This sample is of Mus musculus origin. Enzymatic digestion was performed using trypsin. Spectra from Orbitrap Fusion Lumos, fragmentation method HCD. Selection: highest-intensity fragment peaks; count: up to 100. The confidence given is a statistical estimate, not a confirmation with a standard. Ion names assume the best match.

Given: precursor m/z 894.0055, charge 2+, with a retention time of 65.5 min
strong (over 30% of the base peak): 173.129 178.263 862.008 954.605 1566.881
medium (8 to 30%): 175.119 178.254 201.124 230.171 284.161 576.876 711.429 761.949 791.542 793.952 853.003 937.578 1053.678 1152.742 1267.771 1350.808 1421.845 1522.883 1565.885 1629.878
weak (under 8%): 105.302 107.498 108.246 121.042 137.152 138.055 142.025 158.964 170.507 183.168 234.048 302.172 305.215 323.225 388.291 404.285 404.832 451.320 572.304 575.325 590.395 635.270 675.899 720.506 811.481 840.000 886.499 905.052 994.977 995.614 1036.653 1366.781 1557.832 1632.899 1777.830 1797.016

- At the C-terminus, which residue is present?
  R = arginine.

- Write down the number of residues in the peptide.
  13 residues.

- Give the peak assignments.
  y1 at 175.119 | y3 at 720.506 | y4 at 791.542 | y5 at 954.605 | y6 at 1053.678 | y7 at 1152.742 | y7++ at 576.876 | y8 at 1267.771 | y11++ at 793.952 | b2 at 201.124 | b3 at 302.172 | b6 at 635.270 | y2-NH3 at 590.395 | y5-NH3 at 937.578 | y6-NH3 at 1036.653 | y9-CH4SO at 1350.808 | y10-CH4SO at 1421.845 | y11-CH4SO++ at 761.949 | b3-H2O at 284.161 | a2 at 173.129 | prec-CH4SO++ at 862.008 | tag ion at 305.215

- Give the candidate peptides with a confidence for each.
  1. TVTAM(ox)DVVYALK(tmtpro)R, 99%

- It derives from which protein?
  Histone H4 (H4c1, P62806), residues 81 to 93; it is shared, with other genes numbering 1.

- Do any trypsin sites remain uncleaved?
  Missed sites: 1, after K12.

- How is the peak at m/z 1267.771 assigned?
  m/z 1267.771 is assigned as y8, that is, the last 8 residues (DVVYALKR), charge 1+.

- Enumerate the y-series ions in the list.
  y1, y3, y4, y5, y6, y7, y8 and y11.